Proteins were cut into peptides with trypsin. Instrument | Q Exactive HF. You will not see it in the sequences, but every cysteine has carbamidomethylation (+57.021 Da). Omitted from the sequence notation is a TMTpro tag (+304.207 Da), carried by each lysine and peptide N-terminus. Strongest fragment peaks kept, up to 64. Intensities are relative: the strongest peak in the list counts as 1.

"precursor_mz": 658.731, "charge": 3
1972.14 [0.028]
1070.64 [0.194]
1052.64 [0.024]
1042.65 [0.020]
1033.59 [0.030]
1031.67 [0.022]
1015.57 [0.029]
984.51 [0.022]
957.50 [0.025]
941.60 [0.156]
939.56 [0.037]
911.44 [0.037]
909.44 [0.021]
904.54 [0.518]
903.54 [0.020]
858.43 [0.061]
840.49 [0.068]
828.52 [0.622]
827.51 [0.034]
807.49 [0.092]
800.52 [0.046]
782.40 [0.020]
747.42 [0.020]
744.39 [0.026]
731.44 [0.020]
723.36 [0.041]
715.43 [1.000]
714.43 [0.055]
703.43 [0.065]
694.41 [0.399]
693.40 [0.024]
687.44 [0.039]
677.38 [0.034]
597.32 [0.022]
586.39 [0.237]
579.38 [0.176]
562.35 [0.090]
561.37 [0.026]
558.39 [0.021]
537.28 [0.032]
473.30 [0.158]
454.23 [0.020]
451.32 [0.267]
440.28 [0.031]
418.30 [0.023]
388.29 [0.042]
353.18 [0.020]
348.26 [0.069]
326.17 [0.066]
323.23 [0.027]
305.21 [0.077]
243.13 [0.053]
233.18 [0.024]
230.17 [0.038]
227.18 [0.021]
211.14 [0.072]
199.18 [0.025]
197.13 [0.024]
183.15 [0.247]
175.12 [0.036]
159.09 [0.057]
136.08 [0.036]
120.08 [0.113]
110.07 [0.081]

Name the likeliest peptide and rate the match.
PALELLEPIDQK
P(correct): 0.99

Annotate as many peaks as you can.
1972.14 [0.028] [n/a]
1070.64 [0.194] [b7]
1052.64 [0.024] [b7-H2O]
1042.65 [0.020] [a7]
1033.59 [0.030] [y6]
1031.67 [0.022] [n/a]
1015.57 [0.029] [y6-H2O]
984.51 [0.022] [n/a]
957.50 [0.025] [n/a]
941.60 [0.156] [b6]
939.56 [0.037] [n/a]
911.44 [0.037] [n/a]
909.44 [0.021] [n/a]
904.54 [0.518] [y5]
903.54 [0.020] [n/a]
858.43 [0.061] [n/a]
840.49 [0.068] [n/a]
828.52 [0.622] [b5]
827.51 [0.034] [n/a]
807.49 [0.092] [y4]
800.52 [0.046] [a5]
782.40 [0.020] [n/a]
747.42 [0.020] [n/a]
744.39 [0.026] [n/a]
731.44 [0.020] [n/a]
723.36 [0.041] [n/a]
715.43 [1.000] [b4]
714.43 [0.055] [n/a]
703.43 [0.065] [n/a]
694.41 [0.399] [y3]
693.40 [0.024] [n/a]
687.44 [0.039] [a4]
677.38 [0.034] [y3-NH3]
597.32 [0.022] [n/a]
586.39 [0.237] [b3]
579.38 [0.176] [y2]
562.35 [0.090] [y2-NH3]
561.37 [0.026] [y2-H2O]
558.39 [0.021] [a3]
537.28 [0.032] [n/a]
473.30 [0.158] [b2]
454.23 [0.020] [int(PIDQ)]
451.32 [0.267] [y1]
440.28 [0.031] [n/a]
418.30 [0.023] [n/a]
388.29 [0.042] [n/a]
353.18 [0.020] [n/a]
348.26 [0.069] [n/a]
326.17 [0.066] [int(PID)]
323.23 [0.027] [n/a]
305.21 [0.077] [tag ion]
243.13 [0.053] [int(LE)]
233.18 [0.024] [n/a]
230.17 [0.038] [n/a]
227.18 [0.021] [int(LL)]
211.14 [0.072] [int(PI)]
199.18 [0.025] [int(LL-CO)]
197.13 [0.024] [n/a]
183.15 [0.247] [int(PI-CO)]
175.12 [0.036] [n/a]
159.09 [0.057] [n/a]
136.08 [0.036] [n/a]
120.08 [0.113] [n/a]
110.07 [0.081] [n/a]

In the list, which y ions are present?
y1, y2, y3, y4, y5 and y6.

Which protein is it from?
Rab GDP dissociation inhibitor alpha (Gdi1, P50398), residues 368 to 379.